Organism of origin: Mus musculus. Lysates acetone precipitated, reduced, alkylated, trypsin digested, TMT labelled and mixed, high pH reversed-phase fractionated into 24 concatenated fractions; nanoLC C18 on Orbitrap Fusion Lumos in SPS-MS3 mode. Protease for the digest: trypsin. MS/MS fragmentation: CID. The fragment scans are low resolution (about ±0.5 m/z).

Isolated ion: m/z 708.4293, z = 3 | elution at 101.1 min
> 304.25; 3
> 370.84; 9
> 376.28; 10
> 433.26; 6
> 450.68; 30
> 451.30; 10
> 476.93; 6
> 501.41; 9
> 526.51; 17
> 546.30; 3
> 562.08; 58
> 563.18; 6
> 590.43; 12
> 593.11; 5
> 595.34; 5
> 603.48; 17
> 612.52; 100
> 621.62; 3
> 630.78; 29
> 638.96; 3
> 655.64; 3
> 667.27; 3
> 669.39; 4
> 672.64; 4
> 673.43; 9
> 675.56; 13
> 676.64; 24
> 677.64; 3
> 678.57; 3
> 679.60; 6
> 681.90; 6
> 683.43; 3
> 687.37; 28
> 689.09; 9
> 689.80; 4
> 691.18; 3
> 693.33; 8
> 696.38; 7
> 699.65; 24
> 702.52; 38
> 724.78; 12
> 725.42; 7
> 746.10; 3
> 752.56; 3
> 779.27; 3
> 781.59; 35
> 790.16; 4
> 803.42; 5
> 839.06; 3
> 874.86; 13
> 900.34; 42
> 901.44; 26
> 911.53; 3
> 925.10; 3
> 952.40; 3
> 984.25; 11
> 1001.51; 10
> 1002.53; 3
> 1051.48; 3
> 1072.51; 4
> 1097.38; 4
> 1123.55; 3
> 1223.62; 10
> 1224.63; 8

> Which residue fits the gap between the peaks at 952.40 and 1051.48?
The gap equals 99.08 and corresponds to valine (V), which has a residue mass of 99.07.

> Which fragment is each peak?
y1 376.28, y3 675.56, y5 803.42, y6 900.34, y6²⁺ 450.68, y7 1001.51, y7²⁺ 501.41, y8 1072.51, b5²⁺ 370.84, b7 952.40, b8 1051.48, b8²⁺ 526.51, b10 1223.62, b10²⁺ 612.52, b12²⁺ 689.09, b13²⁺ 724.78, b14²⁺ 781.59, b15²⁺ 874.86, b10-H2O²⁺ 603.48, y2 or b9²⁺ 562.08, prec-H2O³⁺ 702.52, y6+i 901.44, y7+i 1002.53, b10+i 1224.63

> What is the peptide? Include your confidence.
(tmt)-RPAADVLVATPGALWK(tmt) (0.99)

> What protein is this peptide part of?
Probable ATP-dependent RNA helicase DDX28 (Ddx28, Q9CWT6), residues 253 to 268.